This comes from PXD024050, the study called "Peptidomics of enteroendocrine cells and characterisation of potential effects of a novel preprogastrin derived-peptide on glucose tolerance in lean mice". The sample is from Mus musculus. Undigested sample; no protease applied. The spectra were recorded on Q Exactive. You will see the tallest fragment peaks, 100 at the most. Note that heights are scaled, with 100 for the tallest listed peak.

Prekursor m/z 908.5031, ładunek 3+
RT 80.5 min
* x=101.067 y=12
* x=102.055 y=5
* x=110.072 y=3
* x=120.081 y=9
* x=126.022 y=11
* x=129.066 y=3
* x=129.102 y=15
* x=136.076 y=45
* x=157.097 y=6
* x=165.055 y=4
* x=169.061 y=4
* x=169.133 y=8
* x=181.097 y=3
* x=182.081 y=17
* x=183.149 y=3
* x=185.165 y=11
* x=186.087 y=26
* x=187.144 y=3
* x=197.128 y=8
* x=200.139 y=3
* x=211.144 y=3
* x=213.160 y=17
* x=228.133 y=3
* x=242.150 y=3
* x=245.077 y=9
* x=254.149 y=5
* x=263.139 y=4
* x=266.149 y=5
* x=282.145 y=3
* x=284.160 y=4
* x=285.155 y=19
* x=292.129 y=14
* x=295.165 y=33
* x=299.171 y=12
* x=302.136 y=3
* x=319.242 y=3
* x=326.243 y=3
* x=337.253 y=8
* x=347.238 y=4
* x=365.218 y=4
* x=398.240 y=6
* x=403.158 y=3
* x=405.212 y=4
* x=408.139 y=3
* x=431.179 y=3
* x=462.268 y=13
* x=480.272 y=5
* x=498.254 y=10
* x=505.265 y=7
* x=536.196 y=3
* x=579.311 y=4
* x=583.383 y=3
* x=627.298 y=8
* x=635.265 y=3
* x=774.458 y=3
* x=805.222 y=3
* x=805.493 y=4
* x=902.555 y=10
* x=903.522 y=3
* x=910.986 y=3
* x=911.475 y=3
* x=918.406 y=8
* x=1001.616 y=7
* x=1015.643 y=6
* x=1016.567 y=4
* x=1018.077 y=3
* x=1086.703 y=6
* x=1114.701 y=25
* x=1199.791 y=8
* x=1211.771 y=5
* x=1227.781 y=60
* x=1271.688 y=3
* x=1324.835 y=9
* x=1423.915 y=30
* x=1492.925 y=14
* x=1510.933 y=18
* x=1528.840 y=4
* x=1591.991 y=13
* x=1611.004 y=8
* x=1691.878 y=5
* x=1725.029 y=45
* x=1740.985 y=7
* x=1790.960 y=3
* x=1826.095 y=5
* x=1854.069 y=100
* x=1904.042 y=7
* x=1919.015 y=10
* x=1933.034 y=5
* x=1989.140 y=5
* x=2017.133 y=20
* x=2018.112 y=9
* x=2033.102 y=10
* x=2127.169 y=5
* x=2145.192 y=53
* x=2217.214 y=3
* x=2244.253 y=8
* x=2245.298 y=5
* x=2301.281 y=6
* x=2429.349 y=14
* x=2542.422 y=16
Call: VLLKEYRVILPVSVDEYQVGQLY (99%)
PTMs: none
Molecular formula: C128H203N29O36
Share of listed intensity explained: 75%
Bonds covered: 17 of 22
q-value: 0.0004
Protein match: Phosphatidylinositol transfer protein alpha isoform (Pitpna, P53810)
Protein positions: 2-24
Neutral mass: 2722.487 Da
Order not shown by the fragments: V1-L2, K4-E5, Y6-V8, V14-D15
Ions assigned: y1 (182.08) | y2 (295.17) | y5 (579.31) | b2 (213.16) | b3 (326.24) | b5 (583.38) | b8 (1001.62) | b9 (1114.70) | b10 (1227.78) | b11 (1324.84) | b12 (1423.92) | b13 (1510.93) | b15 (1725.03) | b16 (1854.07) | b17 (2017.13) | b18 (2145.19) | b19 (2244.25) | b20 (2301.28) | b21 (2429.35) | b22 (2542.42) | y3-H2O (405.21) | b13-H2O (1492.93) | b14-H2O (1591.99) | b18-H2O (2127.17) | a2 (185.17) | a9 (1086.70) | a10 (1199.79) | a17 (1989.14) | int. VG-CO (129.10) | int. VG (157.10) | int. PV-CO (169.13) | int. LP-CO (183.15) | int. GQ (186.09) | int. PV (197.13) | int. QV-CO (200.14) | int. LP (211.14) | int. QV (228.13) | int. QL (242.15) | int. DE (245.08) | int. PVS-H2O (266.15) | int. PVS (284.16) | int. QVG (285.16) | int. YQ (292.13) | int. GQL (299.17) | int. SVD (302.14) | int. VGQL (398.24) | int. DEY (408.14) | int. SVDE (431.18) | int. PVSVD (498.25) | int. DEYQ (536.20) | int. PVSVDE (627.30) | imm(E) (102.06) | imm(Y) (136.08)